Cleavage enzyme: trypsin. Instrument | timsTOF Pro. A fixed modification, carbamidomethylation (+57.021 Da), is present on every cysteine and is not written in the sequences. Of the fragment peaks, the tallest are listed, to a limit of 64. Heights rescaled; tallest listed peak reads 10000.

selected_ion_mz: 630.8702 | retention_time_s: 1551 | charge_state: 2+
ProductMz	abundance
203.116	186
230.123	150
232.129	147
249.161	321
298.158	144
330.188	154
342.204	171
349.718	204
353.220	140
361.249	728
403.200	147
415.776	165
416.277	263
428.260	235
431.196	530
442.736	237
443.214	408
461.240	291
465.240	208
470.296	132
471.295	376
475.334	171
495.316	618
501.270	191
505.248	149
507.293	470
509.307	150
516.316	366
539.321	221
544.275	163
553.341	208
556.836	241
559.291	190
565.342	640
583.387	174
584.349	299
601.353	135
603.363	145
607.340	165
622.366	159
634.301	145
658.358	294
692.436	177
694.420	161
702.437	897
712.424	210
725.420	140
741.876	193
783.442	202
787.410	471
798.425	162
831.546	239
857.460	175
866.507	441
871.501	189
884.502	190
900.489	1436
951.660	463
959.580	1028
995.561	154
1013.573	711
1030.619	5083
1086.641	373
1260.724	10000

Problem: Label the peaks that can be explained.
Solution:
361.249 y3 +ITK
603.363 y5 +EI
702.437 y6 +V
415.776 y7++ +K
959.580 y8 +E
1030.619 y9 +A
565.342 y10++ +V
431.196 b4
559.291 b5 +K
658.358 b6 +V
787.410 b7 +E
900.489 b8 +I
1013.573 b9 +I
507.293 b9++
471.295 y8-H2O++
556.836 y10-NH3++
995.561 b9-H2O
403.200 a4
1260.724 parent
342.204 internal VEI
470.296 internal KVEI

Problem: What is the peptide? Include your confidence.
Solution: MVAEKVEIITK
Estimated confidence: near certain, 99%
Other contenders: nothing close

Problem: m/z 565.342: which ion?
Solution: The identity of the m/z 565.342 peak is y10++: the last 10 residues (VAEKVEIITK), charge 2+.

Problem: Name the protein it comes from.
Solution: Molecular chaperone HtpG (SAMN05444388_103243, A0A1M5KWR6), residues 127 to 137 (not unique: other genes encoding it, 1).

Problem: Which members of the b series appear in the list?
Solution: b4, b5, b6, b7, b8 and b9.